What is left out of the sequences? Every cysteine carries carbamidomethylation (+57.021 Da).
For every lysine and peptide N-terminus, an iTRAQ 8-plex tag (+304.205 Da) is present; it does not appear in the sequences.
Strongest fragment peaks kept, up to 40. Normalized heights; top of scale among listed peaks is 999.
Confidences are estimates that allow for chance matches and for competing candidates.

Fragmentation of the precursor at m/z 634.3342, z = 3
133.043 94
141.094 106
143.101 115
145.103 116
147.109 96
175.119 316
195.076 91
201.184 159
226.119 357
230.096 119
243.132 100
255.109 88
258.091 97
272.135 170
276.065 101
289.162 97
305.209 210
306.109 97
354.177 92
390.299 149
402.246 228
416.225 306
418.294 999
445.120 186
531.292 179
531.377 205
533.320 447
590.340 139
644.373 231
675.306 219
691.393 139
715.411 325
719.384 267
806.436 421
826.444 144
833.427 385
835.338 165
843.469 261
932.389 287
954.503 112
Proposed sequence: LDGENPQQALEINR
Probability correct: 0.90
Theoretical neutral mass: 1899.9957 Da | Share of listed intensity explained: 64% | Backbone bonds with an ion: 12 of 13 | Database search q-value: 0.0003 | Source protein: Myosin XVB (Myo15b, D3ZUF0) | Neutral mass: 1899.981 Da
Assignments: 175.12 is y1 | 226.12 is int(PQ) | 243.13 is int(LE) | 272.14 is y2-NH3 | 289.16 is y2 | 305.21 is cleaved tag | 354.18 is int(PQQ) | 390.30 is a1 | 402.25 is y3 | 418.29 is b1 | 531.29 is y4 | 533.32 is b2 | 590.34 is b3 | 644.37 is y5 | 691.39 is a4 | 715.41 is y6 | 719.38 is b4 | 826.44 is y7-NH3 | 833.43 is b5 | 843.47 is y7 | 954.50 is y8-NH3

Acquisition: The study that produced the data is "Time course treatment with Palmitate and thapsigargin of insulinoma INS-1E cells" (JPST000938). Derived from Rattus rattus. Conditions of this sample: material: INS-1E insulinoma cells; strain: INS-1E. Protein cleavage by trypsin. Mass spectrometer LTQ Orbitrap Velos, fragmentation HCD.